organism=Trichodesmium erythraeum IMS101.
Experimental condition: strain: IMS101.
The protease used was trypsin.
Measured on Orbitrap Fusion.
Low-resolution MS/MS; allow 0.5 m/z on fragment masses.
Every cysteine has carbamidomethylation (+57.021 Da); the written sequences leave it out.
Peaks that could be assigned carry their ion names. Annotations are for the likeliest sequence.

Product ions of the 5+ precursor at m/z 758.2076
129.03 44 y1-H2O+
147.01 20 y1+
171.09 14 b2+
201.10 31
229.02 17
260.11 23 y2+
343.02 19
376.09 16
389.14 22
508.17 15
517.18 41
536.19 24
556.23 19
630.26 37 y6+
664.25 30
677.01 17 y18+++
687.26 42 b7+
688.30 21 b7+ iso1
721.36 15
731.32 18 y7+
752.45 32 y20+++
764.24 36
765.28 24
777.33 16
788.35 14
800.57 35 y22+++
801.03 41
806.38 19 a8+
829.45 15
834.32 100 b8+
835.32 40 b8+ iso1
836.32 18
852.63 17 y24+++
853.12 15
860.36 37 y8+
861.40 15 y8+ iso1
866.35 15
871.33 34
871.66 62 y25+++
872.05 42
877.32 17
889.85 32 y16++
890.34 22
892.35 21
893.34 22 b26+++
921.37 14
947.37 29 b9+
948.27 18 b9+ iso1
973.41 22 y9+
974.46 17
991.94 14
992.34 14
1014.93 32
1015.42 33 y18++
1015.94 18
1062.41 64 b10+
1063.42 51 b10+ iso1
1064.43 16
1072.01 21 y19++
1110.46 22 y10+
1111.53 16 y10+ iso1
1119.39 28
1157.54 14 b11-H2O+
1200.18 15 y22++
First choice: GIKPYGAFIDIGGVSGLLHISEISHDHIETPSSVLK (confidence 99%)
Mods: none
Formula: C172H272N44O52
Mass error: +0.6 ppm
Explained intensity: 57%
Backbone bonds with an ion: 19 of 35
Taxon: Trichodesmium erythraeum
Stretches of unproven order: G1-I2, K3-A7, G13-V14, S15-G16, H19-I20, S21-D26, P31-V34